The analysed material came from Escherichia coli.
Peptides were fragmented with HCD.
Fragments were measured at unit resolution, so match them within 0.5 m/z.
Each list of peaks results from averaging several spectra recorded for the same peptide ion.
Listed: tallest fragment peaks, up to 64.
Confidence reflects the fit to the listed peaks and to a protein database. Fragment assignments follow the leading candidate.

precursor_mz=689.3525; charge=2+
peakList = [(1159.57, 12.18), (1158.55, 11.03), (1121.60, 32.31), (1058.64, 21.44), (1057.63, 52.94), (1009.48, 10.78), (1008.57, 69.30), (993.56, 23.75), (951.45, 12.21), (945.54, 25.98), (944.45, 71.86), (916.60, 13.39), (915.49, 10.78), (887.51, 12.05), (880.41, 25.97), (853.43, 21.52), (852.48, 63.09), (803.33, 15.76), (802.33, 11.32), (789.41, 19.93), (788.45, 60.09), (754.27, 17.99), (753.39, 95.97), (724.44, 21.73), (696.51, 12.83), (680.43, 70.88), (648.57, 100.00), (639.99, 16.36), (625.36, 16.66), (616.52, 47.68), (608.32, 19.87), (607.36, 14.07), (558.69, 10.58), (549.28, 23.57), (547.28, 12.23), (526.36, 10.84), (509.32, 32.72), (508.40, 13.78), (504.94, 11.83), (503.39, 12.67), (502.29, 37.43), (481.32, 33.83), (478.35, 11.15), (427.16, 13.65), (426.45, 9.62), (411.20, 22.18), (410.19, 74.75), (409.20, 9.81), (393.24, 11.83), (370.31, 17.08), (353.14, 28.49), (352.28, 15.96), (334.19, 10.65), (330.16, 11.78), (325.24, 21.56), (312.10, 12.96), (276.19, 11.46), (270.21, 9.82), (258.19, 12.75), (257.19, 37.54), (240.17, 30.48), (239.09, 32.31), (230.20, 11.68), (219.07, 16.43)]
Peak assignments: 478.35 is y4, 549.28 is y5, 696.51 is y6, 753.39 is y7, 852.48 is y8, 951.45 is y9, 1008.57 is y10, 504.94 is y10++, 1121.60 is y11, 257.19 is b2, 370.31 is b3, 526.36 is b5, 239.09 is b2-H2O, 352.28 is b3-H2O, 353.14 is b3-NH3, 409.20 is b4-H2O, 410.19 is b4-NH3, 508.40 is b5-H2O, 509.32 is b5-NH3, 607.36 is b6-H2O, 608.32 is b6-NH3, 427.16 is b4 or y8++, 625.36 is b6 or y12++, 680.43 is precursor-H2O++, 411.20 is b4-NH3 13C, 754.27 is y7 13C, 853.43 is y8 13C, 1009.48 is y10 13C
Possible sequences: {"QQIGVVGM[+15.9949]AVM[+15.9949]GR": 0.99}
Intensity explained: 49%
Bonds covered: 8 of 12
Protein match: 6-phosphogluconate dehydrogenase, decarboxylating (gnd, P00350)
Organism: Escherichia coli